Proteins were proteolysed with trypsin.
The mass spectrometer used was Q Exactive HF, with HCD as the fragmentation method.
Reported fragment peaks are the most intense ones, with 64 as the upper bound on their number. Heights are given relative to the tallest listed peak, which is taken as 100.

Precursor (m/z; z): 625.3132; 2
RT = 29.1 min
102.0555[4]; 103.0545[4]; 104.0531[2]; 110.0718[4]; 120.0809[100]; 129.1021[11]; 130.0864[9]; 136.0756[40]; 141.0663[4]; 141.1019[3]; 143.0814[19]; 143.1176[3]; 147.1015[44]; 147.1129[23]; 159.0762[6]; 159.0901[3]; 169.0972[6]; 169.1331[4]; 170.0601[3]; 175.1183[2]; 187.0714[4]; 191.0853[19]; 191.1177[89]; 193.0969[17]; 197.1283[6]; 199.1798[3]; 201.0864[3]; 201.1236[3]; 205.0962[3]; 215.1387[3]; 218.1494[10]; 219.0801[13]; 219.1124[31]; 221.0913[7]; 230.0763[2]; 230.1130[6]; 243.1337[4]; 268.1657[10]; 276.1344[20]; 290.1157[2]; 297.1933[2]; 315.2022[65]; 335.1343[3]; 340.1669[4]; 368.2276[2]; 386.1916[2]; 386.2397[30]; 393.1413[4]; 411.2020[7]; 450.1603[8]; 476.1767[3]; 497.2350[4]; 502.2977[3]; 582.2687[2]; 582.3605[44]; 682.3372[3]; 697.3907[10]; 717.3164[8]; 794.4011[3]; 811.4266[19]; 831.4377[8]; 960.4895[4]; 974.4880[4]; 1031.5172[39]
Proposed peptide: AFGYNDPVAPAK [very strong]
Calculated mass: 1248.6139 Da
Precursor mass error: -1.6 ppm
Matched intensity: 75%
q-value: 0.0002
Measured neutral mass: 1248.612 Da
What each peak is:
imm. F 120.0809
y(1)-H2O 129.1021
y(1)-NH3 130.0864
imm. Y 136.0756
int(AP-CO) 141.1019
y(1) 147.1129
int(AP) 169.0972
int(PV-CO) 169.1331
a(2) 191.1177
int(GY-CO) 193.0969
int(PV) 197.1283
y(2)-NH3 201.1236
int(FG) 205.0962
y(2) 218.1494
b(2) 219.1124
int(GY) 221.0913
int(ND) 230.0763
int(PVA) 268.1657
b(3) 276.1344
y(3)-H2O 297.1933
y(3) 315.2022
int(GYN) 335.1343
y(4)-H2O 368.2276
y(4) 386.2397
int(YND) 393.1413
int(GYND) 450.1603
y(6) 582.3605
y(7) 697.3907
y(8)-NH3 794.4011
y(8) 811.4266
y(9) 974.4880
y(10) 1031.5172